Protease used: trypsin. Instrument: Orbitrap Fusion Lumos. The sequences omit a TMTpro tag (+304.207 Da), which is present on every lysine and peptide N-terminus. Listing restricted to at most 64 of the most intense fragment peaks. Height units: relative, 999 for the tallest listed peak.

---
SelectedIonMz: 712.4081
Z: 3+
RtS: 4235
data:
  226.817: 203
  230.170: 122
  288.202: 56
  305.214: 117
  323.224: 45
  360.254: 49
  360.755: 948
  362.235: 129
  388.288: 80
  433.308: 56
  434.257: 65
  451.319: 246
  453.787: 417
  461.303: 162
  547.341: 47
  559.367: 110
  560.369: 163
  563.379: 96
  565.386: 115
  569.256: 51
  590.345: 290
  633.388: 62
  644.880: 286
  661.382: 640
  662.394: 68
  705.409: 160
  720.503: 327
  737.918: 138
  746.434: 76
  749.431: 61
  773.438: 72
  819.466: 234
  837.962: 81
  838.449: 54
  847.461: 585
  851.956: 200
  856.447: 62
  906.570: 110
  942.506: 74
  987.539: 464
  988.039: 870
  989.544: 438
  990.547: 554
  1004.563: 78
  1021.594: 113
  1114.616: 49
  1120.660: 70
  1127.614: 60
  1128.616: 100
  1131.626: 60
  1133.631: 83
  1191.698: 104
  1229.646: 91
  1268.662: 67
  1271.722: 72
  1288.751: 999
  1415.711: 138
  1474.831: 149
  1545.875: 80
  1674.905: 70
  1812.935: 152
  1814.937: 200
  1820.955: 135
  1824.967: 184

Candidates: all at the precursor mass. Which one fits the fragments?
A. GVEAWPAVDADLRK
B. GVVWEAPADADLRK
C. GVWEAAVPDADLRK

It is A, GVEAWPAVDADLRK.

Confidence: very strong
Labelled peaks: 305.214 whole tag; 360.755 y3++; 362.235 b1; 433.308 a2; 451.319 y1; 453.787 y5++; 461.303 b2; 569.256 int(PAVDAD); 590.345 b3; 633.388 a4; 644.880 y9++; 661.382 b4; 720.503 y3; 737.918 y10++; 773.438 y11++; 819.466 a5; 837.962 y12++; 847.461 b5; 906.570 y5; 1004.563 y6-NH3; 1021.594 y6; 1114.616 b8; 1120.660 y7; 1191.698 y8; 1229.646 b9; 1271.722 y9-NH3; 1288.751 y9; 1415.711 b11; 1474.831 y10; 1545.875 y11; 1674.905 y12